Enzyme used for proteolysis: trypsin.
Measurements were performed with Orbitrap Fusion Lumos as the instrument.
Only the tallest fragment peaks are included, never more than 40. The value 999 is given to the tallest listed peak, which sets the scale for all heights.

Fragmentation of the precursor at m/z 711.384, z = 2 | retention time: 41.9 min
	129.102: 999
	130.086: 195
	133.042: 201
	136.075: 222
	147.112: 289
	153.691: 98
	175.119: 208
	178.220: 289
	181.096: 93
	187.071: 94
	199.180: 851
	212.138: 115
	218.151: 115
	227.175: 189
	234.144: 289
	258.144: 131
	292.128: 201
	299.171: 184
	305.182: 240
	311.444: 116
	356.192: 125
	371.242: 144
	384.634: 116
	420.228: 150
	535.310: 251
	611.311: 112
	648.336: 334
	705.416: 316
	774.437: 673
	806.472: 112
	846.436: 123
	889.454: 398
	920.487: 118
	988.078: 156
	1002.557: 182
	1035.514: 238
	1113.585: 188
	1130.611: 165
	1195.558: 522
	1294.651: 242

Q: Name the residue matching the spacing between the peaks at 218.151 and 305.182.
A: Observed difference: 87.031. Matching residue: serine (S). Residue mass: 87.032.

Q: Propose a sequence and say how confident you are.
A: KYQLDPTASISAK
Posterior probability: 99%

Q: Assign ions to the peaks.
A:
147.112  y1
218.151  y2
305.182  y3
774.437  y8
889.454  y9
1002.557  y10
1130.611  y11
420.228  b3
648.336  b5
846.436  b7
129.102  y1-H2O
130.086  y1-NH3
1113.585  y11-NH3
136.075  imm(Y)

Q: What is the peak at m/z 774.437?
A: The peak at m/z 774.437 belongs to y8, i.e. the last 8 residues (PTASISAK), charge 1+.

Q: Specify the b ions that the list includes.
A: b3, b5 and b7.